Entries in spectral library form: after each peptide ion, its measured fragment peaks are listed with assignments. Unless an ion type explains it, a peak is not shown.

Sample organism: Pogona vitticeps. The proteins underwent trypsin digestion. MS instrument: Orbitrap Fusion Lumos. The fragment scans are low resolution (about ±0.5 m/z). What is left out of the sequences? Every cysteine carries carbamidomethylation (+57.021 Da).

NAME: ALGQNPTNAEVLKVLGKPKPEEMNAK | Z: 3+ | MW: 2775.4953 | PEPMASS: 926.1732
   Ion m/z          I      label
================================
    185.78          8       b4^2
    484.51          5         b5
    721.07          3      y13^2
    765.36         10      y21^3
    785.00          3      y14^2
    818.56         22         y7
    955.68          3      y17^2
    991.08         10      y18^2
   1025.64          7     y9-H2O
   1043.71         40         y9
   1048.12          5      y19^2
   1098.97         12      y20^2
   1138.15         16  y21-H2O^2
   1147.54        100      y21^2
   1153.67          3    y10-H2O
   1171.74          7        y10
   1204.47         34      y22^2
   1210.69          4    y11-H2O
   1228.73         25        y11
   1296.94         14      y24^2
   1324.75          3    y12-NH3
   1341.81         21        y12
   1440.83         18        y13
   1568.90         12        y14
   1681.96         11        y15
   1781.04          5        y16
END
Probability: 0.99